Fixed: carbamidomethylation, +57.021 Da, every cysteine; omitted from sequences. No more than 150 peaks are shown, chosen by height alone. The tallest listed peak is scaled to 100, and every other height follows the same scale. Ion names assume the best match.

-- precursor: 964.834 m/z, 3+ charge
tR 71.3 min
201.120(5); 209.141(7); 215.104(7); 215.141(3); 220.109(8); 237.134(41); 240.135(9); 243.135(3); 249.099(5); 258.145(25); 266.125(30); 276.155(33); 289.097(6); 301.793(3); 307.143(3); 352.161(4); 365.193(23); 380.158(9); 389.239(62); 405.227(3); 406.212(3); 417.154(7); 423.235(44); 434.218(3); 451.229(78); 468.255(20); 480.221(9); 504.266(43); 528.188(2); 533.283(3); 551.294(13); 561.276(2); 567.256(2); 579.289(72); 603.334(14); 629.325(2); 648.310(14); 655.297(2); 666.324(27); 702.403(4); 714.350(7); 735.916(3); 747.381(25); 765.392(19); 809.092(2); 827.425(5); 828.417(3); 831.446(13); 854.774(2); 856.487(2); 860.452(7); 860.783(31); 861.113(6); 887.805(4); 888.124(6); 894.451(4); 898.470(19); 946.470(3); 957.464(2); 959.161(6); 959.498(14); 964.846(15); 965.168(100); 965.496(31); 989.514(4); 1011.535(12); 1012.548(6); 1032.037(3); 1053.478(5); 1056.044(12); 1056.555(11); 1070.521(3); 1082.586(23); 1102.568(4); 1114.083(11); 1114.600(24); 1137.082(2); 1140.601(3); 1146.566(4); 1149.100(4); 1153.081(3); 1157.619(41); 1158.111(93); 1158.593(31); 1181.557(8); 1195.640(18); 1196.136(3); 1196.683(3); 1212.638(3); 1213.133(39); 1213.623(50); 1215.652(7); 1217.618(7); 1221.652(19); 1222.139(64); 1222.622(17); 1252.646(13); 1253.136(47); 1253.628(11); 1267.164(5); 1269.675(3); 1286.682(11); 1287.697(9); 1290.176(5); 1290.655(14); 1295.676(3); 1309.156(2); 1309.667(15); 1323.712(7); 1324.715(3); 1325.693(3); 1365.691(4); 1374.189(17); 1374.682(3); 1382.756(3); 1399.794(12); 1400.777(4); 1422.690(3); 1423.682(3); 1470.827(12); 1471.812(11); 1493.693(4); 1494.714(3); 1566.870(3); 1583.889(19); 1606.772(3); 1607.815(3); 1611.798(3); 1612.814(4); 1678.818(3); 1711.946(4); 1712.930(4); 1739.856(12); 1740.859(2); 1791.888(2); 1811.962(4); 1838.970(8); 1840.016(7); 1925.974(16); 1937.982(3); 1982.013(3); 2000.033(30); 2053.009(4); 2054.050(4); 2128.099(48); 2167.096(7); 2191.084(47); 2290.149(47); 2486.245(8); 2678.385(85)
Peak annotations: {"276.16": "y2 +EK", "389.24": "y3 +L", "504.27": "y4 +D", "603.33": "y5 +V", "702.40": "y6 +V", "831.45": "y7 +E", "946.47": "y8 +D", "1102.57": "y9 +R", "1215.65": "y10 +L", "1286.68": "y11 +A", "1399.79": "y12 +L", "1470.83": "y13 +A", "735.92": "y13++", "1583.89": "y14 +L", "1711.95": "y15 +Q", "856.49": "y15++", "1840.02": "y16 +Q", "2000.03": "y17 +C", "2128.10": "y18 +Q", "1114.08": "y19++ +V", "1157.62": "y20++ +S", "1221.65": "y21++ +Q", "1290.18": "y22++ +H", "860.45": "y22+++", "2678.39": "y23 +V", "215.10": "b2 +VD", "451.23": "b4 +VH", "579.29": "b5 +Q", "666.32": "b6 +S", "765.39": "b7 +V", "1053.48": "b9 +QC", "1181.56": "b10 +Q", "655.30": "b11++ +Q", "1422.69": "b12 +L", "1493.69": "b13 +A", "1606.77": "b14 +L", "2191.08": "b19", "2290.15": "b20 +V", "1252.65": "b22++ +VD", "1309.16": "b23++ +L", "258.15": "y2-H2O", "1269.68": "y11-NH3", "1382.76": "y12-NH3", "1566.87": "y14-NH3", "1982.01": "y17-H2O", "1056.04": "y18-NH3++", "1149.10": "y20-NH3++", "1212.64": "y21-H2O++", "1213.13": "y21-NH3++", "561.28": "b5-H2O", "648.31": "b6-H2O", "747.38": "b7-H2O", "1137.08": "b20-NH3++", "2486.25": "b22-H2O", "423.24": "a4", "551.29": "a5", "959.16": "p-NH3+++", "209.14": "internal-VH-CO", "215.14": "internal-LE-CO", "237.13": "internal-VH", "243.14": "internal-LE", "266.13": "internal-HQ", "289.10": "internal-QC", "352.16": "internal-DVH", "365.19": "internal-VHQ", "417.15": "internal-QCQ", "480.22": "internal-DVHQ", "959.50": "p-NH3+++ 13C", "1056.56": "y18-NH3++ 13C", "1158.11": "y20++ 13C", "1287.70": "y11 13C", "1423.68": "b12 13C"}
Likeliest peptide: VDVHQSVQCQQLALALRDEVVDLEK - 0.99
Chemical formula: C123H206N36O42S | Bond coverage: 22 of 24 | Organism: Sordaria macrospora | Stretches of unproven order: V1-D2, E24-K25

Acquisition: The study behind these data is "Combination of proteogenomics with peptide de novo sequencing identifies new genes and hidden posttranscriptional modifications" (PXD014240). Species sampled: Sordaria macrospora. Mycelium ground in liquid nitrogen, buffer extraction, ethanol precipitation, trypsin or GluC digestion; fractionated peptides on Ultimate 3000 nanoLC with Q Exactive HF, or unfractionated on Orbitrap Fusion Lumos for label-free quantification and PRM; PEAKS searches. Sample conditions: strain: R19027 (wild type); genotype: wild type; genome: PRJNA391581; material: mycelium; time: 7 days; medium: BMM liquid medium; method: trypsin digestion, pH 8. The digest was prepared with trypsin.